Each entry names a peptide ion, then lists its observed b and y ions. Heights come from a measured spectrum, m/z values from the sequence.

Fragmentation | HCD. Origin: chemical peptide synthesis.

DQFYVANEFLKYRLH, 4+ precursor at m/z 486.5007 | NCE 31
> 156.077; 85 y1
> 244.093; 81 b2
> 269.161; 8 y2
> 358.714; 8 y5²⁺
> 391.161; 58 b3
> 415.256; 7 y6²⁺
> 425.262; 10 y3
> 430.903; 4 y10³⁺
> 463.926; 3 y11³⁺
> 488.790; 22 y7²⁺
> 553.311; 23 y8²⁺
> 554.225; 16 b4
> 588.325; 34 y4
> 610.333; 54 y9²⁺
> 645.851; 100 y10²⁺
> 653.293; 5 b5
> 695.385; 64 y11²⁺
> 716.420; 25 y5
> 776.917; 15 y12²⁺
> 829.504; 14 y6
> 976.573; 9 y7

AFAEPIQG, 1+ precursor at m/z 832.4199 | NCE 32
> 204.098; 73 y2
> 219.113; 36 b2
> 290.150; 38 b3
> 317.182; 13 y3
> 414.235; 100 y4
> 419.193; 20 b4
> 516.245; 10 b5
> 543.277; 7 y5
> 629.329; 11 b6
> 757.388; 6 b7

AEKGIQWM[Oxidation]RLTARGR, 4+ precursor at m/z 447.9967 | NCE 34
> 175.119; 10 y1
> 201.087; 23 b2
> 230.143; 3 y4²⁺
> 232.140; 5 y2
> 337.209; 5 y6²⁺
> 386.203; 5 b4
> 388.214; 3 y9³⁺
> 415.259; 3 y7²⁺
> 430.900; 10 y10³⁺
> 468.594; 8 y11³⁺
> 487.602; 100 y12³⁺
> 499.287; 3 b5
> 530.300; 51 y13³⁺
> 573.314; 13 y14³⁺
> 581.817; 5 y9²⁺
> 645.846; 5 y10²⁺
> 730.899; 5 y12²⁺

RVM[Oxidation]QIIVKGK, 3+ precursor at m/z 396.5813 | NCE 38
> 147.113; 56 y1
> 202.110; 16 b3²⁺
> 204.134; 50 y2
> 256.177; 36 b2
> 322.681; 18 b5²⁺
> 332.229; 44 y3
> 379.223; 100 b6²⁺
> 403.212; 63 b3
> 431.298; 29 y4
> 531.271; 49 b4
> 544.382; 20 y5
> 644.355; 41 b5
> 757.439; 64 b6

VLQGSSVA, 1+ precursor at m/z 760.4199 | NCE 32
> 189.123; 18 y2
> 213.160; 97 b2
> 341.218; 100 b3
> 398.240; 70 b4
> 420.209; 7 y5
> 485.272; 33 b5
> 548.267; 51 y6
> 572.304; 36 b6
> 661.352; 15 y7
> 671.372; 9 b7

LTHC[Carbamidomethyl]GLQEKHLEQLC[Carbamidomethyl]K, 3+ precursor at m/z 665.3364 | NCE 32
> 147.113; 27 y1
> 215.139; 14 b2
> 307.143; 59 y2
> 352.198; 25 b3
> 420.228; 14 y3
> 464.239; 59 y7²⁺
> 512.229; 10 b4
> 528.287; 17 y8²⁺
> 548.286; 14 y4
> 569.250; 8 b5
> 592.808; 3 y9²⁺
> 602.798; 8 b10²⁺
> 659.340; 27 b11²⁺
> 677.329; 32 y5
> 682.334; 8 b6
> 713.380; 3 y11²⁺
> 723.862; 12 b12²⁺
> 741.890; 46 y12²⁺
> 787.891; 19 b13²⁺
> 790.413; 39 y6
> 810.393; 8 b7
> 821.906; 100 y13²⁺
> 844.433; 20 b14²⁺
> 890.435; 51 y14²⁺
> 924.448; 7 b15²⁺
> 927.472; 39 y7
> 939.435; 15 b8
> 940.959; 15 y15²⁺
> 1055.567; 7 y8
> 1067.530; 8 b9
> 1184.609; 5 y9

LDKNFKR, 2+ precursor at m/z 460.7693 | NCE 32
> 175.119; 100 y1
> 229.118; 16 b2
> 303.214; 15 y2
> 346.714; 35 y5²⁺
> 357.213; 4 b3
> 404.227; 19 y6²⁺
> 450.282; 35 y3
> 471.256; 8 b4
> 564.325; 88 y4
> 692.420; 27 y5
> 807.447; 19 y6

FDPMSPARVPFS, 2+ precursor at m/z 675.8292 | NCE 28
> 263.103; 9 b2
> 350.171; 14 y3
> 360.155; 6 b3
> 387.219; 2 y7²⁺
> 430.735; 2 y8²⁺
> 449.239; 2 y4
> 491.196; 3 b4
> 544.781; 100 y10²⁺
> 549.774; 3 b10²⁺
> 578.228; 8 b5
> 602.295; 2 y11²⁺
> 605.341; 2 y5
> 623.308; 2 b11²⁺
> 773.430; 45 y7
> 860.462; 39 y8
> 902.419; 2 b8
> 991.503; 9 y9
> 1001.487; 6 b9
> 1088.556; 11 y10

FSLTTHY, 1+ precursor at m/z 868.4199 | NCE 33
> 182.081; 2 y1
> 235.108; 14 b2
> 319.140; 100 y2
> 348.192; 2 b3
> 420.188; 32 y3
> 449.239; 6 b4
> 521.235; 17 y4
> 550.287; 2 b5
> 634.320; 8 y5
> 687.346; 16 b6
> 721.352; 5 y6